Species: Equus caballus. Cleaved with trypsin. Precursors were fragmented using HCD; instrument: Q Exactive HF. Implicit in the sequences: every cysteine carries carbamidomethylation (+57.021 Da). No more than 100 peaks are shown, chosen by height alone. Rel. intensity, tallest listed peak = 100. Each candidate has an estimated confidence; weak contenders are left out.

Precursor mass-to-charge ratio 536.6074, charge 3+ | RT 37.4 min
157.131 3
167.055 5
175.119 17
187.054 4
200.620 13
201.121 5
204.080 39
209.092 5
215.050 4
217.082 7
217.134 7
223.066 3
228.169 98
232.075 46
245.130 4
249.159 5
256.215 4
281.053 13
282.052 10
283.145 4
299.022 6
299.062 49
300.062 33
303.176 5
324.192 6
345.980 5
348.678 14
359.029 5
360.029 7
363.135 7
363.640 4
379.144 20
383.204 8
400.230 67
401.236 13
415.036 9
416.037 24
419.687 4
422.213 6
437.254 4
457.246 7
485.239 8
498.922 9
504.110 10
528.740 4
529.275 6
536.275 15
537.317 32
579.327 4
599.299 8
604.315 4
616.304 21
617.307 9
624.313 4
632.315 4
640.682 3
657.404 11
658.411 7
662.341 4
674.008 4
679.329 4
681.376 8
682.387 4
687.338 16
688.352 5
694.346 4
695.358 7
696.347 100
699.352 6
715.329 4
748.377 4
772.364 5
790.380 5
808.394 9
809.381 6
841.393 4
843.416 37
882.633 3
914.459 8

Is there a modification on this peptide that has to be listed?
No modifications to list.

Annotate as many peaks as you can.
175.119 y1, 303.176 y3, 400.230 y4, 200.620 y4(2+), 529.275 y5, 616.304 y6, 687.338 y7, 808.394 b7, 383.204 y4-NH3, 209.092 b2-H2O, 485.239 b4-H2O, 632.315 b5-H2O, 790.380 b7-H2O, 201.121 y4(2+) iso1, 401.236 y4 iso1, 617.307 y6 iso1

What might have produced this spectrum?
EPIYFTGLASEPGAR
Reliability: very strong, 99%

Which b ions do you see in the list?
b7.

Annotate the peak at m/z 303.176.
The peak at m/z 303.176 belongs to y3, i.e. the last 3 residues (GAR), charge 1+.

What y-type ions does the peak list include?
y1, y3, y4, y5, y6 and y7.

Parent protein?
Sortilin (SORT1, F6VZ05), residues 606 to 620.